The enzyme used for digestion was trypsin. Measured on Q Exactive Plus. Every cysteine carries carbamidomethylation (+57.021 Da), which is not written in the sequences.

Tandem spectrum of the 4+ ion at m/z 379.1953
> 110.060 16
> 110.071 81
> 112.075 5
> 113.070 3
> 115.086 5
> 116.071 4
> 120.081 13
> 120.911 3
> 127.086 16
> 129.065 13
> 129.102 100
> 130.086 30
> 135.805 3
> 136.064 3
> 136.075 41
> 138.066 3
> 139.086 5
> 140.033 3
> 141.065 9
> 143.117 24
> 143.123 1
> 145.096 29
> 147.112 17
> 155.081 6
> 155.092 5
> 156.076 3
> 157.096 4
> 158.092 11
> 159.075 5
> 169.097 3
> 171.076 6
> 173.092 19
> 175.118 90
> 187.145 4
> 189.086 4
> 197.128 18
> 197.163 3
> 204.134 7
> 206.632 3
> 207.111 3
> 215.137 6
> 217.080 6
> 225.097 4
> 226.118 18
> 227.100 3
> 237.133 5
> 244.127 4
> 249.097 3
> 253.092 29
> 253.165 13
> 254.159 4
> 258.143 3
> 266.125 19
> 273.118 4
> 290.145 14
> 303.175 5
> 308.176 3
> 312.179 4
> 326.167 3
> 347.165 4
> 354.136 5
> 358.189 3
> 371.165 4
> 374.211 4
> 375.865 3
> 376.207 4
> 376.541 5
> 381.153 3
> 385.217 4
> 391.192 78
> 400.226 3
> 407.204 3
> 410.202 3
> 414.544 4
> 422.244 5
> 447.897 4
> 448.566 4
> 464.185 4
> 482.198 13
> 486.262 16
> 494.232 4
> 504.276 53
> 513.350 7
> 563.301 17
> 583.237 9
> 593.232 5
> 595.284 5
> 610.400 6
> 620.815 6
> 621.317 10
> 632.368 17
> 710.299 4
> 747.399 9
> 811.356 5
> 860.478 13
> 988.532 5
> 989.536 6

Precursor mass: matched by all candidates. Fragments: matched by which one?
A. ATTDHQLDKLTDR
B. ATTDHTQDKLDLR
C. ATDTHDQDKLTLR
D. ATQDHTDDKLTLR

A. The number of matched b and y ions is 13 for A, 7 for B, 6 for C and 4 for D.

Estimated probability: 99%
Ion assignments: 110.071 [imm(H)], 145.096 [a2], 155.081 [b2-H2O], 158.092 [y1-NH3], 173.092 [b2], 175.118 [y1], 187.145 [internal LT-CO], 189.086 [internal TD-CO], 197.128 [internal LT-H2O], 215.137 [internal LT], 217.080 [internal TD], 225.097 [internal DH-CO], 244.127 [y4-NH3++], 253.092 [internal DH], 266.125 [internal HQ], 273.118 [y2-NH3], 290.145 [y2], 308.176 [y5-NH3++], 354.136 [internal TDH], 375.865 [y9+++], 381.153 [internal DHQ], 391.192 [y3], 447.897 [y11+++], 482.198 [internal TDHQ], 486.262 [y4-H2O], 494.232 [internal DHQL], 504.276 [y4], 563.301 [y9++], 620.815 [y10++], 632.368 [y5], 747.399 [y6], 860.478 [y7], 988.532 [y8], 989.536 [y8 isotope]